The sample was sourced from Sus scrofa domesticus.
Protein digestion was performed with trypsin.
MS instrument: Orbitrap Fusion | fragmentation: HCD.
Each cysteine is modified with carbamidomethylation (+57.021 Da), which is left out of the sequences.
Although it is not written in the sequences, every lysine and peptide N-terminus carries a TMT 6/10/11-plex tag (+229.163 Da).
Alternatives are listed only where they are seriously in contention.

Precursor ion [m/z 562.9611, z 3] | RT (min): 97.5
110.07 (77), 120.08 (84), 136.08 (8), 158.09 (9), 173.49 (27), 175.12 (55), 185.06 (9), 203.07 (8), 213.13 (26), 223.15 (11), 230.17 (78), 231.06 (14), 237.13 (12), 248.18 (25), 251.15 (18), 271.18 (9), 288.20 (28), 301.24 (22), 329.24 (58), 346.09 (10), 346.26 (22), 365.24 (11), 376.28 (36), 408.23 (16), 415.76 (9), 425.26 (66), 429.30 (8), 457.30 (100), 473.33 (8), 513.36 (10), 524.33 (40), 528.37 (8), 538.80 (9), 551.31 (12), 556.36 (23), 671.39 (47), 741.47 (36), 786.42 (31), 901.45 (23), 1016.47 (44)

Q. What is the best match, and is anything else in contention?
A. VQVDDDDFVHLR 99%

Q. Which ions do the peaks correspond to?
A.
y1 175.12
y2 288.20
y3 425.26
y3^2 213.13
y4 524.33
b1 329.24
b2 457.30
b3 556.36
b4 671.39
b5 786.42
b6 901.45
b7 1016.47
y1-17 158.09
y2-17 271.18
y3-17 408.23
a1 301.24
a2 429.30
a3 528.37
int. DD-28 203.07
int. HL-28 223.15
int. DD 231.06
int. VH 237.13
int. HL 251.15
int. DDD 346.09
imm(H) 110.07
imm(F) 120.08
cleaved tag 230.17

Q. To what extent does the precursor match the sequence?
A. That is an error of +2.3 ppm, since the calculated m/z is 562.9598.

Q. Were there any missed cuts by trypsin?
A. No, none.

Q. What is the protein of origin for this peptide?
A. Cystatin-B (CSTB, Q29290), residues 57 to 68 (shared; other genes: 1).

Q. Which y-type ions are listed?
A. y1, y2, y3 and y4.